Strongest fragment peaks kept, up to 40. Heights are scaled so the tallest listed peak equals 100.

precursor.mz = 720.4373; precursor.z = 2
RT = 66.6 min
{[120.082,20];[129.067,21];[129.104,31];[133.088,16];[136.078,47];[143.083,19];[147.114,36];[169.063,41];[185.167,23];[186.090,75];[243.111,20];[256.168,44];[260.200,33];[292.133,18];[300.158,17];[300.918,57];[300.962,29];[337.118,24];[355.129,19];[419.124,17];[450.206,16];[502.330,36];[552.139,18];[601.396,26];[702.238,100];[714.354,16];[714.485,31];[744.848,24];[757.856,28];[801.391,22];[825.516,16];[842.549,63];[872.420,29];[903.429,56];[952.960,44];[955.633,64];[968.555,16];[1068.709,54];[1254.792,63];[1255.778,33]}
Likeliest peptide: GQGELLQLVLELK, very strong, 99%
Formula: C65H114N16O20
Theoretical neutral mass: 1438.8395 Da
Matched intensity: 46%
Cleavages seen: 10 of 12
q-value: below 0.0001
Stretches of unproven order: G1-Q2, L10-E11
Peaks accounted for:
{[120.082,20] <?>;[129.067,21] <?>;[129.104,31] <y1-H2O>;[133.088,16] <?>;[136.078,47] <?>;[143.083,19] <?>;[147.114,36] <y1>;[169.063,41] <b2-NH3>;[185.167,23] <?>;[186.090,75] <b2>;[243.111,20] <b3>;[256.168,44] <?>;[260.200,33] <y2>;[292.133,18] <?>;[300.158,17] <int(GEL)>;[300.918,57] <?>;[300.962,29] <?>;[337.118,24] <?>;[355.129,19] <b4-NH3>;[419.124,17] <?>;[450.206,16] <?>;[502.330,36] <y4>;[552.139,18] <?>;[601.396,26] <y5>;[702.238,100] <?>;[714.354,16] <?>;[714.485,31] <y6>;[744.848,24] <?>;[757.856,28] <?>;[801.391,22] <?>;[825.516,16] <y7-NH3>;[842.549,63] <y7>;[872.420,29] <?>;[903.429,56] <?>;[952.960,44] <?>;[955.633,64] <y8>;[968.555,16] <?>;[1068.709,54] <y9>;[1254.792,63] <y11>;[1255.778,33] <?>}

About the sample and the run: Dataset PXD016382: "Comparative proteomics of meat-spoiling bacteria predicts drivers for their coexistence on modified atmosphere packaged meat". Sample details: material: bacterial cells; medium: meat simulation medium; time: exponential growth phase. The digesting enzyme was trypsin. Precursors were fragmented using HCD; instrument: Q Exactive HF-X.